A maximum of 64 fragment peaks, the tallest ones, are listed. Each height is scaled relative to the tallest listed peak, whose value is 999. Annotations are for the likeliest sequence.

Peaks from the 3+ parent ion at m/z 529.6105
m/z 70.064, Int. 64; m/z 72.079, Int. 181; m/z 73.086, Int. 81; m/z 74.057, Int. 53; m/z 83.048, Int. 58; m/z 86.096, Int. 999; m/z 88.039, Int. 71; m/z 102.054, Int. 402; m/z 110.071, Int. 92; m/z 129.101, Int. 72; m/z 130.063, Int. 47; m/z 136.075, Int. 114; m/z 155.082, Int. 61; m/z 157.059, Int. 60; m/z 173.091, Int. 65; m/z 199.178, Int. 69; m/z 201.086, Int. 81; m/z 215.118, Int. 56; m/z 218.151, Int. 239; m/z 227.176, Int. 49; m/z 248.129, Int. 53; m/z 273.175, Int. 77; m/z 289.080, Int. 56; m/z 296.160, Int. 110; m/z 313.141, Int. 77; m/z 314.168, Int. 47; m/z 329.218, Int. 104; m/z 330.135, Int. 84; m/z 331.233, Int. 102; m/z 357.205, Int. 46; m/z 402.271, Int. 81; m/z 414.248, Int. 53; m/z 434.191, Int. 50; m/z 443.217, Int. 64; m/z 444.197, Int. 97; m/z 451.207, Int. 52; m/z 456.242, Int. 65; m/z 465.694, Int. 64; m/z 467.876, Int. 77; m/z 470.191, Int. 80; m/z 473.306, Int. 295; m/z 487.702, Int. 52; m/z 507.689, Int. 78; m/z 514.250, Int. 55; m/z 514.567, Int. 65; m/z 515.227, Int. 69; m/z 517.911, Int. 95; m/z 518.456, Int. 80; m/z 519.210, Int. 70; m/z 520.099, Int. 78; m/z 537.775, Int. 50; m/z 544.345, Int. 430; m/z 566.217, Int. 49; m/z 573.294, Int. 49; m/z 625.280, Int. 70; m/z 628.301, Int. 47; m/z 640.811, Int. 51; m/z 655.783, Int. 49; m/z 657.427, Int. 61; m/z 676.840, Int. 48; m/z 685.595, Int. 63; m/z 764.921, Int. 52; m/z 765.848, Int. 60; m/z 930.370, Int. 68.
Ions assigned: L/I immonium 86.096 | y6 544.345 | a1 102.054 | y5 473.306 | y2 218.151 | b3-H2O 296.160 | y7²⁺ 329.218 | y3 331.233 | y4 402.271 | b2 201.086 | y1-H2O 129.101 | D immonium 88.039 | b6-H2O 625.280 | b9 930.370 | a2 173.091 | b4 443.217 | y7 657.427 | b5 514.250 | y13-H2O²⁺ 628.301 | b3 314.168
Proposed sequence: EALEAEDGDLAAAIAK - 90%
PTMs: none
Molecular formula: C67H111N17O27
Intensity explained: 54%
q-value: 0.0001
Source protein: Nascent polypeptide-associated complex protein (nac, A0A059TNC1)
Species: Haloferax mediterranei
Observed mass: 1585.810 Da
Residues the ladder does not order: E1-A2, E6-D9, A15-K16

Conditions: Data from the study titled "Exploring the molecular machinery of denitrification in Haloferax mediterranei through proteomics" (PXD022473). The material is from Haloferax mediterranei ATCC 33500. Conditions of this sample: strain: R-4 (ATCC 33500); material: membrane fraction (detergent micelles); genotype: wild type; treatment: anaerobic with 50 mM nitrate (denitrifying); time: 6 days anaerobic incubation; medium: 20% salt water with 0.5% yeast extract; extract: Triton X-100 solubilised membrane proteins; method: reversed-phase peptide LC, positive ESI QTOF, Auto MS/MS. For digestion, trypsin was used. Peptides were fragmented with CID.